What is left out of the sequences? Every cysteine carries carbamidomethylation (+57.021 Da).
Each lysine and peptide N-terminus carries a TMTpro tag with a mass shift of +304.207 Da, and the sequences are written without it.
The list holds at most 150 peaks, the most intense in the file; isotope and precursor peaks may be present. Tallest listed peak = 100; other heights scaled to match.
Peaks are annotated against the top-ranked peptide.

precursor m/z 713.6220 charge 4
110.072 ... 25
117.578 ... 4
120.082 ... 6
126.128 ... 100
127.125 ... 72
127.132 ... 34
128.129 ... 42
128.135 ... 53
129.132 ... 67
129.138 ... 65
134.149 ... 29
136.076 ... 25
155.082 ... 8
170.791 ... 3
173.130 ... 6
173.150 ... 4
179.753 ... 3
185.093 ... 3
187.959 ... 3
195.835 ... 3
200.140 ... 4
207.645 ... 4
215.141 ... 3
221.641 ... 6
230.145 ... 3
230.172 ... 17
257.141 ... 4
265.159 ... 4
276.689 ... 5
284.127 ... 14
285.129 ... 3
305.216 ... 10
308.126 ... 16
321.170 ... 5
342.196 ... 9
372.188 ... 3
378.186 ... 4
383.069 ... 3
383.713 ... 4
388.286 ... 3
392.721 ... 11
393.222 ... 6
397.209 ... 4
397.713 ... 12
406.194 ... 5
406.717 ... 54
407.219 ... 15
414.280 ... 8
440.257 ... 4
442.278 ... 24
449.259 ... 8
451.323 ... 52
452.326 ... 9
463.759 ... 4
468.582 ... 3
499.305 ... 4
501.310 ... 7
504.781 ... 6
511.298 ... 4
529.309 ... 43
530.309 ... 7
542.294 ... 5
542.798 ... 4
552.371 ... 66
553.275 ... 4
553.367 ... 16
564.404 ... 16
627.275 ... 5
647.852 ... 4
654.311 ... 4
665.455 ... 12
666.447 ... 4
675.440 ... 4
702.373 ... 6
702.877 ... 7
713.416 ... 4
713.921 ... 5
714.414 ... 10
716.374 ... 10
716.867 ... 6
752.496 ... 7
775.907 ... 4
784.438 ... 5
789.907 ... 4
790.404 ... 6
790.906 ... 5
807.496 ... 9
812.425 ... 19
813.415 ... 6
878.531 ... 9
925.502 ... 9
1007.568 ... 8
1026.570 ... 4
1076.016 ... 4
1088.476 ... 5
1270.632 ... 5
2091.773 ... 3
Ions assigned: y1 451.323, y2 552.371, y2²⁺ 276.689, y3 665.455, y4 752.496, b1 442.278, b1²⁺ 221.641, b2 529.309, b2²⁺ 265.159, b4²⁺ 342.196, b5 812.425, b5²⁺ 406.717, b6 925.502, b7 1026.570, b8²⁺ 542.294, b11²⁺ 647.852, b12²⁺ 716.374, b13²⁺ 789.907, b2-H2O 511.298, b5-H2O²⁺ 397.713, b7-H2O²⁺ 504.781, a1 414.280, a2 501.310, a5 784.438, PG internal 155.082, SP internal 185.093, IT internal 215.141, PGE internal 284.127, PGEI internal 397.209, PGGHFM internal 627.275, imm(H) 110.072, imm(F) 120.082, whole tag 305.216, reporter 126.128, reporter 127.125, reporter 127.132, reporter 128.129, reporter 128.135, reporter 129.132, reporter 129.138, reporter 134.149, PGE internal M+1 285.129, b5²⁺ M+1 407.219, y1 M+1 452.326, b2 M+1 530.309, b8²⁺ M+1 542.798, b13²⁺ M+1 790.404, b13²⁺ M+2 790.906
Call: HSPGEITGPGGHFMTSDSSLTK
Confidence: 0.99
Calculated mass: 2850.4467 Da
Error: +4.3 ppm
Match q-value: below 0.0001
Protein: Microtubule-associated protein 1A (Map1a, Q9QYR6)
Protein positions: 1288-1309
Species: Mus musculus

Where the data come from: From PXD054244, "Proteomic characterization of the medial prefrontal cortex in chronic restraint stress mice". The sample was taken from Mus musculus. Recorded for this sample: material: medial prefrontal cortex. The digestion used trypsin. Spectrometer: Orbitrap Fusion Lumos.